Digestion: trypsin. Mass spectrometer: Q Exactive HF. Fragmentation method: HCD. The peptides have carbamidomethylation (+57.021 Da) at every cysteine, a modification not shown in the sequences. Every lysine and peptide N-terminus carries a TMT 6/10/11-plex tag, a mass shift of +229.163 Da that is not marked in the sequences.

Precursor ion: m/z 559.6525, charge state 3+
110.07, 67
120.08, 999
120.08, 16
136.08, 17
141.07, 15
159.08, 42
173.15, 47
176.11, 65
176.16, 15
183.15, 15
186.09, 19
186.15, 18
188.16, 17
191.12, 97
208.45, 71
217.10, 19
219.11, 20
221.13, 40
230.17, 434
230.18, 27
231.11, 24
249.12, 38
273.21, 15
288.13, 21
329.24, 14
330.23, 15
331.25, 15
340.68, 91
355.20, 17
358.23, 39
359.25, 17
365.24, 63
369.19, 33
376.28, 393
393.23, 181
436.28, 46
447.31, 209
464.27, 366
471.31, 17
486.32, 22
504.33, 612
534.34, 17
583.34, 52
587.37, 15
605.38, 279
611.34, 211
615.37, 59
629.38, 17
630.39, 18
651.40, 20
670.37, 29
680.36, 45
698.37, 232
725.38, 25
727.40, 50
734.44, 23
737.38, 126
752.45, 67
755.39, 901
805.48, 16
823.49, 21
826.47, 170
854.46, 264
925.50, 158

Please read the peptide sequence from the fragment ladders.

Since the precursor at m/z 559.6525 has charge 3+, its neutral mass is 1675.936 Da.

y series read C-terminus first; origin at water plus a proton (19.018):
y1 376.28: +357.26 = K(+229.16)
y2 447.31: +71.03 = A
y3 504.33: +57.02 = G
y4 605.38: +101.05 = T
y5 752.45: +147.07 = F
y6 823.49: +71.04 = A
Going from the last y ion to the whole peptide (MH+): 853.45 = a gap, left open

Take a proton (1.007) as the start and read the b series from the N-terminus:
b1 393.23: +392.22 = Y with the terminal +229.16
b2 464.27: +71.04 = A
b3 611.34: +147.07 = F
b4 698.37: +87.03 = S
b5 755.39: +57.02 = G
b6 854.46: +99.07 = V
b7 925.50: +71.04 = A

The matched peptide is YAFSGVAFTGAK, calculated mass 1675.934 Da.

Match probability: 99%
Peak assignments:
immonium F	120.08
immonium Y	136.08
internal TG-H2O	141.07
internal TG	159.08
internal AF-CO	191.12
internal AF	219.11
internal FT-CO	221.13
whole tag	230.17
internal FT-H2O	231.11
internal FT	249.12
y1-NH3	359.25
a1	365.24
y1	376.28
b1	393.23
a2	436.28
y2	447.31
b2	464.27
y3-H2O	486.32
y3	504.33
a3	583.34
y4-H2O	587.37
y4	605.38
b3	611.34
a4	670.37
b4-H2O	680.36
b4	698.37
a5	727.40
y5-H2O	734.44
b5-H2O	737.38
y5	752.45
b5	755.39
y6-H2O	805.48
y6	823.49
a6	826.47
b6	854.46
b7	925.50